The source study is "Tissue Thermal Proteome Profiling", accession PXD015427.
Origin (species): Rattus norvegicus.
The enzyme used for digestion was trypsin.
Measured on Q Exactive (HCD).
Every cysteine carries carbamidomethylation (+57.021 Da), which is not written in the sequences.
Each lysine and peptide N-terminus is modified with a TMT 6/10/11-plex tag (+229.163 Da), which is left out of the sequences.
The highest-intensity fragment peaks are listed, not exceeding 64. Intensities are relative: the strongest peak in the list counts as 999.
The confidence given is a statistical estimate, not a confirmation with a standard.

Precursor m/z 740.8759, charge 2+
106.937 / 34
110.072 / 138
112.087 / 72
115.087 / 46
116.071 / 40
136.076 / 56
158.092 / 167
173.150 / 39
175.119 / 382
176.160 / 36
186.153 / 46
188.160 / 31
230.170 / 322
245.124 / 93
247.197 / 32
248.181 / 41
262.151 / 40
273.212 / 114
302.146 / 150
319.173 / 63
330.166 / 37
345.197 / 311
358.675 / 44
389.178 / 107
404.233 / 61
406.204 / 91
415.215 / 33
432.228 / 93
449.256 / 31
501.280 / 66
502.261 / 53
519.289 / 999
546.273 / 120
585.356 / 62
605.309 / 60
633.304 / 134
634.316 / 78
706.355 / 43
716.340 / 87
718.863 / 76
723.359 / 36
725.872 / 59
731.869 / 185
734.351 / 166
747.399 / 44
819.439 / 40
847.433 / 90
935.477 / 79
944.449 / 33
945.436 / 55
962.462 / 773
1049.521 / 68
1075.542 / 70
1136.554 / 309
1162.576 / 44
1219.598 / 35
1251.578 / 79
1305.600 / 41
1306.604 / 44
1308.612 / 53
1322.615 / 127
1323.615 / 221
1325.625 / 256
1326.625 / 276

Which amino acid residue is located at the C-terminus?
Residue: arginine (R).

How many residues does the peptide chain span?
Residue count: 12.

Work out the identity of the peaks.
112.087 immonium R-NH3, 158.092 y1-NH3, 175.119 y1, 230.170 intact tag, 245.124 y2-NH3, 262.151 y2, 302.146 y3-NH3, 319.173 y3, 330.166 int(TLD), 345.197 b1, 389.178 y4-NH3, 404.233 a2, 406.204 y4, 432.228 b2, 501.280 y5-H2O, 502.261 y5-NH3, 519.289 y5, 546.273 b3, 605.309 a4, 633.304 b4, 634.316 y6, 706.355 a5, 716.340 b5-H2O, 731.869 precursor-H2O²⁺, 734.351 b5, 747.399 y7, 819.439 a6, 847.433 b6, 935.477 y9, 944.449 b7-H2O, 945.436 b7-NH3, 962.462 b7, 1049.521 y10, 1075.542 b8, 1136.554 y11, 1162.576 b9, 1219.598 b10

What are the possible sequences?
DSNSTLDLSGSR (0.99)